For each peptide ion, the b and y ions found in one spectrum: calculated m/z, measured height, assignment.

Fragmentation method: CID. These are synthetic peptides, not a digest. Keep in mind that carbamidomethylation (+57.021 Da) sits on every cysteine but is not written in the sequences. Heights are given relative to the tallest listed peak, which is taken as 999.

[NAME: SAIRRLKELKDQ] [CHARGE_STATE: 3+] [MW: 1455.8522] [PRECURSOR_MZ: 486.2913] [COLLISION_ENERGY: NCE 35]
'147.076': 48 (y1);
'159.076': 8 (b2);
'252.145': 1 (y4²⁺);
'262.103': 48 (y2);
'272.160': 5 (b3);
'292.685': 34 (b5²⁺);
'349.227': 12 (b6²⁺);
'380.714': 5 (y6²⁺);
'390.198': 12 (y3);
'413.275': 87 (b7²⁺);
'428.262': 10 (b4);
'477.796': 132 (b8²⁺);
'503.282': 22 (y4);
'534.338': 70 (b9²⁺);
'584.363': 20 (b5);
'593.357': 9 (y9²⁺);
'598.385': 551 (b10²⁺);
'632.325': 26 (y5);
'655.899': 999 (b11²⁺);
'685.417': 4 (y11²⁺);
'697.447': 5 (b6);
'760.420': 6 (y6);
'825.542': 35 (b7);
'873.504': 10 (y7);
'954.584': 1 (b8);
'1185.706': 1 (y9)
END

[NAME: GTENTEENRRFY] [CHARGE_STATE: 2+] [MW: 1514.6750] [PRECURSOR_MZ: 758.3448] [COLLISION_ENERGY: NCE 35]
'288.119': 19 (b3);
'329.150': 61 (y2);
'402.162': 30 (b4);
'442.722': 166 (y6²⁺);
'485.251': 205 (y3);
'503.210': 43 (b5);
'507.244': 38 (y7²⁺);
'516.223': 9 (b9²⁺);
'557.767': 102 (y8²⁺);
'594.274': 473 (b10²⁺);
'614.789': 999 (y9²⁺);
'632.252': 48 (b6);
'641.352': 99 (y4);
'667.808': 206 (b11²⁺);
'679.310': 128 (y10²⁺);
'729.834': 30 (y11²⁺);
'761.295': 11 (b7);
'875.338': 4 (b8);
'884.437': 122 (y6);
'1013.480': 24 (y7);
'1031.439': 72 (b9);
'1187.540': 5 (b10);
'1228.571': 4 (y9);
'1334.608': 4 (b11)
END

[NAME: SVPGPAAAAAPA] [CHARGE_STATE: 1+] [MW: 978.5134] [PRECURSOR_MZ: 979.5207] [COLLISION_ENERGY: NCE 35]
'341.182': 1 (b4);
'400.219': 1 (y5);
'471.256': 12 (y6);
'509.272': 2 (b6);
'580.309': 7 (b7);
'639.346': 4 (y8);
'651.346': 7 (b8);
'696.367': 2 (y9);
'722.383': 57 (b9);
'793.420': 999 (y10);
'890.473': 26 (b11)
END

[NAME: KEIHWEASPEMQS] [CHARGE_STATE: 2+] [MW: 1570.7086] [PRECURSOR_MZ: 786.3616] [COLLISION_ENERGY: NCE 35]
'234.108': 8 (y2);
'258.145': 5 (b2);
'365.149': 39 (y3);
'371.229': 39 (b3);
'412.208': 1 (b6²⁺);
'491.243': 4 (b8²⁺);
'494.192': 12 (y4);
'508.288': 119 (b4);
'591.244': 367 (y5);
'604.291': 31 (b10²⁺);
'669.811': 219 (b11²⁺);
'678.276': 239 (y6);
'694.367': 191 (b5);
'722.314': 15 (y12²⁺);
'733.840': 999 (b12²⁺);
'749.313': 62 (y7);
'823.410': 108 (b6);
'878.356': 86 (y8);
'894.447': 200 (b7);
'981.479': 467 (b8);
'1064.435': 136 (y9);
'1078.532': 11 (b9);
'1201.494': 85 (y10);
'1207.574': 136 (b10);
'1314.578': 36 (y11);
'1338.615': 177 (b11);
'1443.621': 14 (y12)
END

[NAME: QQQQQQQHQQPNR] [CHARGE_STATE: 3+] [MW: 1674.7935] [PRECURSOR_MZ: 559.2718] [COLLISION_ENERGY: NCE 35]
'257.124': 385 (b2);
'385.183': 323 (b3);
'386.215': 384 (y3);
'390.199': 204 (y6²⁺);
'454.228': 436 (y7²⁺);
'513.242': 164 (b4);
'514.273': 239 (y4);
'518.258': 708 (y8²⁺);
'582.287': 999 (y9²⁺);
'642.332': 51 (y5);
'646.316': 825 (y10²⁺);
'694.327': 78 (b11²⁺);
'710.345': 749 (y11²⁺);
'751.348': 32 (b12²⁺);
'779.391': 114 (y6);
'897.417': 57 (b7)
END

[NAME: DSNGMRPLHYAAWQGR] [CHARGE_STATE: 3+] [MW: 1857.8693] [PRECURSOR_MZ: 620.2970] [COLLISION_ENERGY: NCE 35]
'175.119': 18 (y1);
'203.066': 20 (b2);
'232.140': 24 (y2);
'309.161': 3 (y5²⁺);
'317.109': 18 (b3);
'331.140': 39 (b6²⁺);
'360.199': 83 (y3);
'374.131': 33 (b4);
'426.212': 51 (y7²⁺);
'436.208': 29 (b8²⁺);
'494.741': 163 (y8²⁺);
'504.738': 999 (b9²⁺);
'505.171': 999 (b5);
'546.278': 349 (y4);
'551.283': 24 (y9²⁺);
'586.269': 797 (b10²⁺);
'599.809': 234 (y10²⁺);
'617.315': 17 (y5);
'621.788': 6 (b11²⁺);
'657.306': 371 (b12²⁺);
'661.272': 74 (b6);
'677.860': 115 (y11²⁺);
'688.353': 810 (y6);
'743.380': 143 (y12²⁺);
'750.346': 162 (b13²⁺);
'758.325': 20 (b7);
'771.891': 221 (y13²⁺);
'814.375': 130 (b14²⁺);
'828.912': 171 (y14²⁺);
'851.416': 698 (y7);
'871.409': 233 (b8);
'872.428': 106 (y15²⁺);
'988.475': 22 (y8);
'1008.468': 134 (b9);
'1101.559': 59 (y9);
'1171.531': 9 (b10);
'1198.612': 2 (y10);
'1313.606': 10 (b12)
END

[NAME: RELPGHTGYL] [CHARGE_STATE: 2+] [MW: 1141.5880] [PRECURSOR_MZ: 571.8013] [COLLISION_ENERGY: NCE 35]
'277.158': 25 (b5²⁺);
'286.151': 53 (b2);
'295.165': 90 (y2);
'324.161': 2 (y6²⁺);
'345.688': 136 (b6²⁺);
'352.187': 9 (y3);
'396.212': 352 (b7²⁺);
'399.235': 290 (b3);
'424.722': 510 (b8²⁺);
'429.229': 1 (y8²⁺);
'453.234': 92 (y4);
'493.751': 5 (y9²⁺);
'496.288': 36 (b4);
'506.254': 999 (b9²⁺);
'553.309': 183 (b5);
'590.293': 33 (y5);
'647.315': 23 (y6);
'690.368': 453 (b6);
'744.367': 260 (y7);
'791.416': 72 (b7);
'848.437': 59 (b8);
'857.452': 18 (y8);
'986.494': 9 (y9);
'1011.501': 5 (b9)
END

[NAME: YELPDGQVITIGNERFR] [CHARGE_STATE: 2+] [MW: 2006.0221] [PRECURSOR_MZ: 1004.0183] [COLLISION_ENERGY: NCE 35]
'293.113': 3 (b2);
'322.187': 10 (y2);
'406.197': 3 (b3);
'478.288': 28 (y3);
'496.767': 4 (y8²⁺);
'503.250': 1 (b4);
'553.309': 5 (y9²⁺);
'602.844': 9 (y10²⁺);
'607.331': 4 (y4);
'618.277': 2 (b5);
'666.873': 7 (y11²⁺);
'675.298': 3 (b6);
'695.383': 999 (y12²⁺);
'721.374': 5 (y5);
'752.897': 20 (y13²⁺);
'778.395': 26 (y6);
'801.423': 39 (y14²⁺);
'803.357': 5 (b7);
'843.428': 1 (b15²⁺);
'857.965': 354 (y15²⁺);
'891.480': 15 (y7);
'902.425': 10 (b8);
'922.487': 7 (y16²⁺);
'992.527': 7 (y8);
'1015.509': 4 (b9);
'1105.611': 19 (y9);
'1116.557': 4 (b10);
'1204.680': 8 (y10);
'1229.641': 4 (b11);
'1286.663': 1 (b12);
'1332.738': 1 (y11);
'1389.760': 6 (y12);
'1400.706': 1 (b13);
'1504.787': 2 (y13);
'1529.748': 5 (b14);
'1601.839': 3 (y14);
'1685.849': 7 (b15);
'1714.923': 1 (y15);
'1832.918': 9 (b16)
END

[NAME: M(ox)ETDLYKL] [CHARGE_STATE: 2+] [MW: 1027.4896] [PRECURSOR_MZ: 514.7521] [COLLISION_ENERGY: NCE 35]
'260.197': 564 (y2);
'268.676': 6 (y4²⁺);
'277.085': 399 (b2);
'326.189': 3 (y5²⁺);
'376.713': 8 (y6²⁺);
'378.133': 107 (b3);
'423.260': 442 (y3);
'441.234': 53 (y7²⁺);
'493.160': 215 (b4);
'536.344': 256 (y4);
'606.244': 214 (b5);
'651.371': 304 (y5);
'752.419': 999 (y6);
'769.307': 867 (b6);
'881.461': 83 (y7);
'897.402': 203 (b7)
END